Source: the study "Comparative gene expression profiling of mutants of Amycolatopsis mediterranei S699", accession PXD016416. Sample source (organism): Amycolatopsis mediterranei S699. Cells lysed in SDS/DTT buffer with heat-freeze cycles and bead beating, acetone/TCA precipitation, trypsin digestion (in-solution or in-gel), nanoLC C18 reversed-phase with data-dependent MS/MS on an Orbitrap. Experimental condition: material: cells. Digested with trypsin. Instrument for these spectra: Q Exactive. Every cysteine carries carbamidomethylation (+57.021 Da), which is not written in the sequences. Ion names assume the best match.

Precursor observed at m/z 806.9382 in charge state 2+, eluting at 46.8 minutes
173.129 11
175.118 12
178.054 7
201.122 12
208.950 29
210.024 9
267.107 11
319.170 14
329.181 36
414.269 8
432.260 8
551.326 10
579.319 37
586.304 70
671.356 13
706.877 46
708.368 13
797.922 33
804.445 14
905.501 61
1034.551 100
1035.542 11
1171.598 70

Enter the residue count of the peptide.
16 residues.

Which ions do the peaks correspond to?
- 175.118: y1 +R
- 319.170: y3 +SG
- 432.260: y4 +I
- 804.445: y8
- 905.501: y9 +T
- 1034.551: y10 +E
- 1171.598: y11 +H
- 586.304: y11++
- 671.356: y13++ +GL
- 706.877: y14++ +A
- 201.122: b2 +SL
- 329.181: b4 +AG
- 579.319: b6 +LH
- 708.368: b7 +E
- 173.129: a2
- 551.326: a6
- 797.922: p-H2O++
- 267.107: internal HE

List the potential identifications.
1) SLAGLHETTTAVISGR 99%

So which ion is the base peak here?
m/z 1034.551 = y10; the last 10 residues (ETTTAVISGR), charge 1+.

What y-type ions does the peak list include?
y1, y3, y4, y8, y9, y10, y11, y13 and y14.

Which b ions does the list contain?
b2, b4, b6 and b7.

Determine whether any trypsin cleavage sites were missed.
None were missed.